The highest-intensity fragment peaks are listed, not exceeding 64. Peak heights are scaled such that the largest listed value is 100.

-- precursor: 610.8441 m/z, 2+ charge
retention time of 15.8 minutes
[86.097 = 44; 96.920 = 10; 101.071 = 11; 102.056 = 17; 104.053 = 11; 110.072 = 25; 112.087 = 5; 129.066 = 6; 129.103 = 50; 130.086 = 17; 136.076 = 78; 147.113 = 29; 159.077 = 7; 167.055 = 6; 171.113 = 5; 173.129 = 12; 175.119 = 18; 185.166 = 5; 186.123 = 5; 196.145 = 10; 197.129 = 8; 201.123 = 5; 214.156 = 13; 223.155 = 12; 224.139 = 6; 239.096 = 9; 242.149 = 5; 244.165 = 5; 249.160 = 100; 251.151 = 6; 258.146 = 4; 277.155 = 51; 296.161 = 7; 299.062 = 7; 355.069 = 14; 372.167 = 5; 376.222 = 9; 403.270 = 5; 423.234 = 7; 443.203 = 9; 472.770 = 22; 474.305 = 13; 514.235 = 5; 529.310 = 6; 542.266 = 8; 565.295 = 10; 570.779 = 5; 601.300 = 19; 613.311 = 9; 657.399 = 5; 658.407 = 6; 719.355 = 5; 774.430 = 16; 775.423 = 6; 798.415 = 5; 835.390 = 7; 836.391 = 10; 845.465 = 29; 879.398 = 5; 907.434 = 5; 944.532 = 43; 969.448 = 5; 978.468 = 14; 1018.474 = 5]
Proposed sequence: YIVAYHAAGKK
Reliability: 99%
Mods: none | Theoretical neutral mass: 1219.6713 Da | Bond coverage: 7 of 10 | Protein's organism: Homo sapiens | Stretches of unproven order: Y5-H6, A8-K10
Interpreted peaks:
[86.097 = 44 imm L/I; 96.920 = 10 ?; 101.071 = 11 AG-CO internal; 102.056 = 17 ?; 104.053 = 11 ?; 110.072 = 25 imm H; 112.087 = 5 ?; 129.066 = 6 AG internal; 129.103 = 50 y1-H2O; 130.086 = 17 y1-NH3; 136.076 = 78 imm Y; 147.113 = 29 y1; 159.077 = 7 ?; 167.055 = 6 ?; 171.113 = 5 VA internal; 173.129 = 12 ?; 175.119 = 18 ?; 185.166 = 5 ?; 186.123 = 5 GK internal; 196.145 = 10 ?; 197.129 = 8 ?; 201.123 = 5 ?; 214.156 = 13 ?; 223.155 = 12 ?; 224.139 = 6 ?; 239.096 = 9 ?; 242.149 = 5 ?; 244.165 = 5 ?; 249.160 = 100 a2; 251.151 = 6 ?; 258.146 = 4 ?; 277.155 = 51 b2; 296.161 = 7 ?; 299.062 = 7 ?; 355.069 = 14 ?; 372.167 = 5 AYH internal; 376.222 = 9 b3; 403.270 = 5 y4; 423.234 = 7 y8++; 443.203 = 9 AYHA internal; 472.770 = 22 y9++; 474.305 = 13 y5; 514.235 = 5 ?; 529.310 = 6 y10++; 542.266 = 8 ?; 565.295 = 10 ?; 570.779 = 5 ?; 601.300 = 19 ?; 613.311 = 9 ?; 657.399 = 5 ?; 658.407 = 6 ?; 719.355 = 5 ?; 774.430 = 16 y7; 775.423 = 6 ?; 798.415 = 5 ?; 835.390 = 7 ?; 836.391 = 10 ?; 845.465 = 29 y8; 879.398 = 5 ?; 907.434 = 5 ?; 944.532 = 43 y9; 969.448 = 5 ?; 978.468 = 14 ?; 1018.474 = 5 ?]

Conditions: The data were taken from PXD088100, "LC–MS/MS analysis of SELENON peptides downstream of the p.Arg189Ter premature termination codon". The biological material was derived from Homo sapiens. Experimental condition: strain: HEK293; material: cultured cells; genotype: expressing SELENON R189* nonsense variant (FLAG-tagged); treatment: sodium selenite; dose: 1 µM; extract: FLAG immunoprecipitation, gel-separated. Digestion protease: trypsin. MS instrument: Q Exactive | fragmentation: HCD.